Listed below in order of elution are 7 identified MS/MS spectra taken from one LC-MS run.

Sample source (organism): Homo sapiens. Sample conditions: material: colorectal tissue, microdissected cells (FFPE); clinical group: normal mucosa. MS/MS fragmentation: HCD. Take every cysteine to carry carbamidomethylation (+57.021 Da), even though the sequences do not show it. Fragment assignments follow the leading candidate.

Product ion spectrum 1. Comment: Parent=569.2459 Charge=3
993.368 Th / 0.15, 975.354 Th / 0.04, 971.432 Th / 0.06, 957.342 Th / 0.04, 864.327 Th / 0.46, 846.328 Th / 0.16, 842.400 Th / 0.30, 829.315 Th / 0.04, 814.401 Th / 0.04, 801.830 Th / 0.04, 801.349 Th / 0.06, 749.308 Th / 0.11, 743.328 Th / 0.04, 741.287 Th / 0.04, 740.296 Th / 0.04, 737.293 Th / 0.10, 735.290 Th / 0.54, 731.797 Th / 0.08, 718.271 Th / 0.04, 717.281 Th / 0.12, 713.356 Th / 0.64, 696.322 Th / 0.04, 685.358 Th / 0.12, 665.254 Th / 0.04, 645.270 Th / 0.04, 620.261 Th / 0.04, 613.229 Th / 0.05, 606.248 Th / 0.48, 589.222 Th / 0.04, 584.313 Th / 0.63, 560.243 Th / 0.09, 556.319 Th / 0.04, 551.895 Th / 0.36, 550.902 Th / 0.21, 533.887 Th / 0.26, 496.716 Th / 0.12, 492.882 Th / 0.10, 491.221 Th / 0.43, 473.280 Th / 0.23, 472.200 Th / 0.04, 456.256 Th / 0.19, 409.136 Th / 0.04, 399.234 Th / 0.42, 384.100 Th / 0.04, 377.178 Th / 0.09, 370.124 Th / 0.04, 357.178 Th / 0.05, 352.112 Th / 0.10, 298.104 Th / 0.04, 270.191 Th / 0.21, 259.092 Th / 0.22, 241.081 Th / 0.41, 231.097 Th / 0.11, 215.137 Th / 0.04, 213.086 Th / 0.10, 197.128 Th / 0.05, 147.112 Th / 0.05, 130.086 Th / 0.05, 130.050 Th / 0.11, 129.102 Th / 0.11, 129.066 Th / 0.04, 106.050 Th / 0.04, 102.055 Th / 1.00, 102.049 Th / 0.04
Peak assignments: 102.055 is imm(E), 106.050 is y_1, 231.097 is int. EE-CO, 241.081 is int. EE-H2O, 259.092 is int. EE, 270.191 is b_2, 357.178 is b_6++, 377.178 is y_3, 399.234 is b_3, 456.256 is b_4, 491.221 is y_4, 556.319 is a_5, 584.313 is b_5, 589.222 is y_5-NH3, 606.248 is y_5, 685.358 is a_6, 696.322 is b_6-NH3, 713.356 is b_6, 717.281 is y_6-H2O, 718.271 is y_6-NH3, 735.290 is y_6, 743.328 is b_12++, 814.401 is a_7, 842.400 is b_7, 846.328 is y_7-H2O, 864.327 is y_7, 971.432 is b_8, 975.354 is y_8-H2O, 993.368 is y_8
Sequence: RLEGQEEEEDNRDS - firm
Formula: C65H104N22O32 | Backbone bonds with an ion: 12 of 13 | Residues whose order the peaks leave open: R1-L2

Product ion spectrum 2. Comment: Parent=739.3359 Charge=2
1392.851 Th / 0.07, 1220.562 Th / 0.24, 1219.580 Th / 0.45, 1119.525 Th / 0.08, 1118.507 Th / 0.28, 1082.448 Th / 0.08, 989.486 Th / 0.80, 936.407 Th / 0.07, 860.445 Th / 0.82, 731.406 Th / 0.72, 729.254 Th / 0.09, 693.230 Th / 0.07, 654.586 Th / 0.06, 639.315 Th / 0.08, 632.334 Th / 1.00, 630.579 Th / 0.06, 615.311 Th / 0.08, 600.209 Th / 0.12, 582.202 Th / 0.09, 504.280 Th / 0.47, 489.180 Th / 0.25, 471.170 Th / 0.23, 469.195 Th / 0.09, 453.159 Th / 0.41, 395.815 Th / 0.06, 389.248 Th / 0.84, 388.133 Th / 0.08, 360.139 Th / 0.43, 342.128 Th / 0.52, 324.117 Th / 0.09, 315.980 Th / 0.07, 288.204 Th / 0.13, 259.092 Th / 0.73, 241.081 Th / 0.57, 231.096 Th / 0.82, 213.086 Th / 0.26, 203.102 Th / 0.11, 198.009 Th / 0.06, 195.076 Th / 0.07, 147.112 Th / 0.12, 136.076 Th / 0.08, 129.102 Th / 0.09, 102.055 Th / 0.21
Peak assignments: 102.055 is a_1, 231.096 is a_2, 241.081 is b_2-H2O, 259.092 is b_2, 288.204 is y_2, 342.128 is b_3-H2O, 360.139 is b_3, 388.133 is int. EEE, 389.248 is y_3, 471.170 is b_4-H2O, 489.180 is b_4, 504.280 is y_4, 600.209 is b_5-H2O, 615.311 is y_5-NH3, 632.334 is y_5, 729.254 is b_6-H2O, 731.406 is y_6, 860.445 is y_7, 989.486 is y_8, 1219.580 is y_10
Sequence: EETEEEVQDTRL - firm
Formula: C59H96N16O28 | Backbone bonds with an ion: 9 of 11 | Residues whose order the peaks leave open: R11-L12

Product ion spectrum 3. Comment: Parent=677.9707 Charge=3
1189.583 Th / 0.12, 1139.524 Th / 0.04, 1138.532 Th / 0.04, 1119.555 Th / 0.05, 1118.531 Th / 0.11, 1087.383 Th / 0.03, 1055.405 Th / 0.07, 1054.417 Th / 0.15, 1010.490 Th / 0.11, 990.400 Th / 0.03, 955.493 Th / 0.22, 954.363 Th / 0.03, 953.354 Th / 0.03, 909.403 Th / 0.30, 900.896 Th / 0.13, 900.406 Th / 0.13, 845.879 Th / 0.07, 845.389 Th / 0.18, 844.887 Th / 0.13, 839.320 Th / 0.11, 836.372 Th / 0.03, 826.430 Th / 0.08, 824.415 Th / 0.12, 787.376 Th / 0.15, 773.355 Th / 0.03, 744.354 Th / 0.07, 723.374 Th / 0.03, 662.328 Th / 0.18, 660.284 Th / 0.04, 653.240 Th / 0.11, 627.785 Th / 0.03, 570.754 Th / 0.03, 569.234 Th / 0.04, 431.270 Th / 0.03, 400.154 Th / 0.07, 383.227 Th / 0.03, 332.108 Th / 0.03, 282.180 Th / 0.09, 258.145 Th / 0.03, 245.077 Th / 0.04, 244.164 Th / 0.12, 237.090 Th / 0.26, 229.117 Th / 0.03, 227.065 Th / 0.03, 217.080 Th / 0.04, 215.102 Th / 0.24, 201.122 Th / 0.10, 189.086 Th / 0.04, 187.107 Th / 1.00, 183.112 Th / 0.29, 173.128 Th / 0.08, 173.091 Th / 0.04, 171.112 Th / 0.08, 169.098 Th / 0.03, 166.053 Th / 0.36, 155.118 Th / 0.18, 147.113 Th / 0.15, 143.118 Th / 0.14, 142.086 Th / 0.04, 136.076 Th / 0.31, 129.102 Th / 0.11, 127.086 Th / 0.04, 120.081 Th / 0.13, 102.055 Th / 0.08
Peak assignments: 102.055 is imm(E), 129.102 is y_1-H2O, 136.076 is imm(Y), 147.113 is y_1, 187.107 is a_2, 201.122 is int. VE-CO, 215.102 is b_2, 217.080 is int. ED-CO, 227.065 is int. ED-H2O, 229.117 is int. VE, 245.077 is int. ED, 332.108 is int. EDS, 431.270 is y_3, 662.328 is y_10++, 723.374 is y_5, 787.376 is y_12++, 824.415 is y_6, 836.372 is y_13-NH3++, 844.887 is y_13++, 845.389 is y_13++ isotope, 900.406 is y_14-H2O++, 900.896 is y_14-NH3++, 909.403 is y_14++, 1010.490 is y_7
Sequence: DVEDSYGQQWTYEQRK - firm
Formula: C88H126N24O32 | Backbone bonds with an ion: 9 of 15 | Residues whose order the peaks leave open: D1-V2, S5-Y6, G7-Q9, Y12-E13, Q14-R15

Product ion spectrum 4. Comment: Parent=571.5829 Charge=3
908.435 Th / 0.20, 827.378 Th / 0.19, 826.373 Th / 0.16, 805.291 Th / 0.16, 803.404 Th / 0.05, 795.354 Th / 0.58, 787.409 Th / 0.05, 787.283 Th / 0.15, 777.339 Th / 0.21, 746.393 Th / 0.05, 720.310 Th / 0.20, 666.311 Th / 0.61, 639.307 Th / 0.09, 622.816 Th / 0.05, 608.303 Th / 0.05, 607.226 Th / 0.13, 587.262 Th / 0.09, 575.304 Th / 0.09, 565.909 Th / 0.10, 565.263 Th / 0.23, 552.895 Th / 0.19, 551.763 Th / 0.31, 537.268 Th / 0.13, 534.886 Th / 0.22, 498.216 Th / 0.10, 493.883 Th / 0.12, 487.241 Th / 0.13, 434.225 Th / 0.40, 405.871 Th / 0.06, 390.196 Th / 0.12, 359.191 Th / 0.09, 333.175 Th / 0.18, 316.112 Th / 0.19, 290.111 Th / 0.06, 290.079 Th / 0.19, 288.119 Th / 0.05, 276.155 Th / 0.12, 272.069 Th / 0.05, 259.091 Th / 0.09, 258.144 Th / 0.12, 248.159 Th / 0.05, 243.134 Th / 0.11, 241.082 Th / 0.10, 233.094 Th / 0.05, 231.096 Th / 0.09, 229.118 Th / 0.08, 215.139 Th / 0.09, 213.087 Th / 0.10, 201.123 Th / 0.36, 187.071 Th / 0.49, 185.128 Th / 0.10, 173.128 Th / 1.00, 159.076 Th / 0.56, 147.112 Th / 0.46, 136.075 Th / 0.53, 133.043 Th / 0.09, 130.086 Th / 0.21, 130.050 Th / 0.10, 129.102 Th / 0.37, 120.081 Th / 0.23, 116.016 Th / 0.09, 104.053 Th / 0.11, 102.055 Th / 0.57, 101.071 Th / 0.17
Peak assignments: 102.055 is imm(E), 104.053 is imm(M), 129.102 is y_1-H2O, 130.086 is y_1-NH3, 133.043 is imm(C(cam)), 147.112 is y_1, 159.076 is int. TG, 173.128 is a_2, 187.071 is int. GE, 201.123 is b_2, 213.087 is int. ET-H2O, 215.139 is int. EL-CO, 231.096 is int. ET, 233.094 is int. TM, 241.082 is int. EE-H2O, 243.134 is int. EL, 258.144 is b_3, 259.091 is int. EE, 272.069 is int. EC-H2O, 276.155 is y_2, 288.119 is int. TGE, 290.079 is int. EC, 316.112 is int. GEE, 333.175 is y_3, 434.225 is y_4, 498.216 is b_5-H2O, 565.263 is y_5, 565.909 is prec-NH3+++, 666.311 is y_6, 777.339 is y_7-H2O, 787.283 is b_7-H2O, 795.354 is y_7, 908.435 is y_8
Sequence: TVGEECELETMTGEK - firm
Formula: C68H113N17O30S2 | Backbone bonds with an ion: 10 of 14 | Residues whose order the peaks leave open: T1-V2, E4-E7

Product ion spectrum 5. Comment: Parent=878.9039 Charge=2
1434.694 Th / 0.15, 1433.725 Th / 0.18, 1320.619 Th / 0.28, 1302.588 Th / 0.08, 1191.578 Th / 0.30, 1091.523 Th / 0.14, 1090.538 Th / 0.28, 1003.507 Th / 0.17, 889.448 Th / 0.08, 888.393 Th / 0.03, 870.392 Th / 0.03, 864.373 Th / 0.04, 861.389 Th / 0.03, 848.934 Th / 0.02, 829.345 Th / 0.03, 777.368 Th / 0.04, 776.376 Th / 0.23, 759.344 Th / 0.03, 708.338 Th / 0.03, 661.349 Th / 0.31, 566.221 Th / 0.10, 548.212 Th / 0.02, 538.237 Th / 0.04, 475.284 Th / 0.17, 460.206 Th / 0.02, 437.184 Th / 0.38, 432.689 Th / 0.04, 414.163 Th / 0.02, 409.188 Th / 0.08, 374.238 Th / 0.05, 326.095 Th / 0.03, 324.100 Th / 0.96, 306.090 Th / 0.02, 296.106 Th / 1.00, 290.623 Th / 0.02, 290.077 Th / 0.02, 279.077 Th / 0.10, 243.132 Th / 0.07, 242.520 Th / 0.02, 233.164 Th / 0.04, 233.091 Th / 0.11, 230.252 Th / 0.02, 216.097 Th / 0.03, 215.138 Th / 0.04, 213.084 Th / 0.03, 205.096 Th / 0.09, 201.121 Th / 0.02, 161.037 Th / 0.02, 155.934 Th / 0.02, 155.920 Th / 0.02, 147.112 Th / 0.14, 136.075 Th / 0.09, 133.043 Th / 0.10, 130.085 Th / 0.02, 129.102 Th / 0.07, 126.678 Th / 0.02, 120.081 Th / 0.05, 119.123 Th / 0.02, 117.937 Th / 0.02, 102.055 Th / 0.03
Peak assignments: 102.055 is imm(E), 129.102 is y_1-H2O, 130.085 is y_1-NH3, 133.043 is a_1, 136.075 is imm(Y), 147.112 is y_1, 215.138 is int. IE-CO, 216.097 is int. TN, 243.132 is int. IE, 296.106 is a_2, 306.090 is b_2-H2O, 324.100 is b_2, 374.238 is y_3, 409.188 is a_3, 437.184 is b_3, 475.284 is y_4, 548.212 is b_4-H2O, 566.221 is b_4, 661.349 is y_6, 759.344 is y_7-NH3, 776.376 is y_7, 870.392 is prec-NH3++, 889.448 is y_8, 1003.507 is y_9, 1090.538 is y_10, 1191.578 is y_11, 1320.619 is y_12, 1433.725 is y_13
Sequence: CYIETSNLDGETNLK - firm
Formula: C73H117N19O29S | Backbone bonds with an ion: 11 of 14 | Residues whose order the peaks leave open: C1-Y2, G10-E11, N13-L14

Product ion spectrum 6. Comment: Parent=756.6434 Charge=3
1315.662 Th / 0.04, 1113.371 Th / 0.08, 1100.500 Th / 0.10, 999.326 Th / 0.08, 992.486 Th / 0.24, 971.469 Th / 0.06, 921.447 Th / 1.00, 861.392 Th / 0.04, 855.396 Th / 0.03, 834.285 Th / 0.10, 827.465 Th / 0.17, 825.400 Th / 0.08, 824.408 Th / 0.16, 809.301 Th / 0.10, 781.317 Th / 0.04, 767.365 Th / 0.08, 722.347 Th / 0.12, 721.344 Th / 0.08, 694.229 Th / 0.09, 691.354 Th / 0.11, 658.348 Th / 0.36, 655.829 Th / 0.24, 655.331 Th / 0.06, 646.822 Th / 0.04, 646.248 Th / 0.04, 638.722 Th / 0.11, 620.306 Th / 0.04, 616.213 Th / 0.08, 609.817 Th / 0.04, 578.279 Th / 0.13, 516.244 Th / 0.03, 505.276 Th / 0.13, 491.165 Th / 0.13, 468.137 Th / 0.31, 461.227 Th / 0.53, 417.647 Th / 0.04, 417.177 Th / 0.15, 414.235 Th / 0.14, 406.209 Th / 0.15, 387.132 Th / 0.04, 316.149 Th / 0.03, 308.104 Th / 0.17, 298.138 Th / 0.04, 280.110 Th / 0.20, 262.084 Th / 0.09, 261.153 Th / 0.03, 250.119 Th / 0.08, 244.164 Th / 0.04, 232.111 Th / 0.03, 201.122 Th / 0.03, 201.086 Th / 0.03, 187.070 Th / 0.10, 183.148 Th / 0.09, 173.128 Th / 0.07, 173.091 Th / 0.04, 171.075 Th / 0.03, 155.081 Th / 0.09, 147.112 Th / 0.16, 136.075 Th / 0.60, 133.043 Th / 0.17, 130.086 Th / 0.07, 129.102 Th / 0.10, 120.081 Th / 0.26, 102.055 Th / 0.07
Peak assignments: 102.055 is imm(E), 120.081 is imm(F), 129.102 is y_1-H2O, 130.086 is y_1-NH3, 133.043 is a_1, 136.075 is imm(Y), 147.112 is y_1, 155.081 is int. PG, 187.070 is int. EG, 262.084 is int. M(+15.99)N, 280.110 is a_2, 308.104 is b_2, 387.132 is int. CPE, 406.209 is y_3, 417.177 is int. PGFD, 461.227 is y_8++, 468.137 is b_3, 505.276 is y_4, 516.244 is int. PGFDV, 578.279 is y_10++, 620.306 is y_5, 646.248 is int. PEGTM(+15.99)N, 694.229 is b_5, 767.365 is y_6, 824.408 is y_7, 834.285 is b_7-H2O, 921.447 is y_8, 992.486 is y_9, 999.326 is b_8, 1113.371 is b_9
Sequence: CFCPEGTM(+15.99)NYAPGFDVCVK - firm
Formula: C97H142N24O31S4 | Backbone bonds with an ion: 13 of 18 | Residues whose order the peaks leave open: C1-F2, P4-E5, G6-M8, C17-V18

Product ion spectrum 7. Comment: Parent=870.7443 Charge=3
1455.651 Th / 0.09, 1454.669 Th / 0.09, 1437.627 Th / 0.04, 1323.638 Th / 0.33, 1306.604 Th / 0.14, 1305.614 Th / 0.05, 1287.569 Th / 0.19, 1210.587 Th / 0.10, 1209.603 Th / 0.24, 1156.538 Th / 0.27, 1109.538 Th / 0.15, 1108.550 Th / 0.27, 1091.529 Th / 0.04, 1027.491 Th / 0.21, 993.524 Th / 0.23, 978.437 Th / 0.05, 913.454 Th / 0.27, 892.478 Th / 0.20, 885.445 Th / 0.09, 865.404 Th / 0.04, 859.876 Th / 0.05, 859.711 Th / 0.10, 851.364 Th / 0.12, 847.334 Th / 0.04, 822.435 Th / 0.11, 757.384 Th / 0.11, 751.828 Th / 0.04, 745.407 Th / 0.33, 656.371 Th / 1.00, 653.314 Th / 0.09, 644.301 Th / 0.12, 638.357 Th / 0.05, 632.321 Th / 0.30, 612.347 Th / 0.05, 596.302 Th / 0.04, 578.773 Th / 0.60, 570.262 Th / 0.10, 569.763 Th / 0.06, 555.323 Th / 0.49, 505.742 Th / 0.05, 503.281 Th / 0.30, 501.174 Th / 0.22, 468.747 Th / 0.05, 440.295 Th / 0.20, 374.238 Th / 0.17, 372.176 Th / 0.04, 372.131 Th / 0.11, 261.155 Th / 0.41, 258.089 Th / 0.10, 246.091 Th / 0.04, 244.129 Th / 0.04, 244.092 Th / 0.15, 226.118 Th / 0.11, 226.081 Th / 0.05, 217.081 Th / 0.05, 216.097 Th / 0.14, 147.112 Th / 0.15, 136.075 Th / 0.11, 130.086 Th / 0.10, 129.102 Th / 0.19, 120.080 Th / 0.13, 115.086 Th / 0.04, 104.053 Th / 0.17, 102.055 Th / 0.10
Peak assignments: 102.055 is imm(E), 104.053 is imm(M), 120.080 is imm(F), 129.102 is y_1-H2O, 130.086 is y_1-NH3, 147.112 is y_1, 216.097 is int. NT, 217.081 is int. DT, 226.081 is int. NE-H2O, 244.092 is int. NE, 244.129 is y_2-NH3, 246.091 is int. MN, 258.089 is int. PC, 261.155 is y_2, 372.131 is int. PCN, 372.176 is int. LEE, 374.238 is y_3, 440.295 is b_4, 501.174 is int. PCNE, 503.281 is y_4, 505.742 is b_9-NH3++, 555.323 is b_5, 569.763 is b_10-H2O++, 570.262 is b_10-NH3++, 578.773 is b_10++, 596.302 is y_10-H2O++, 632.321 is y_5, 638.357 is b_6-H2O, 653.314 is y_11-H2O++, 656.371 is b_6, 745.407 is y_6, 751.828 is b_13++, 851.364 is b_15-NH3++, 859.876 is b_15++, 892.478 is y_7, 913.454 is b_8, 993.524 is y_8, 1027.491 is b_9, 1091.529 is y_9-NH3, 1108.550 is y_9, 1156.538 is b_10, 1209.603 is y_10, 1287.569 is b_11, 1305.614 is y_11-H2O, 1306.604 is y_11-NH3, 1323.638 is y_11, 1454.669 is y_12
Sequence: ARIVDTPCNEMNTDTFLEEINK - firm
Formula: C109H176N30O40S2 | Backbone bonds with an ion: 17 of 21 | Residues whose order the peaks leave open: A1-V4, P7-C8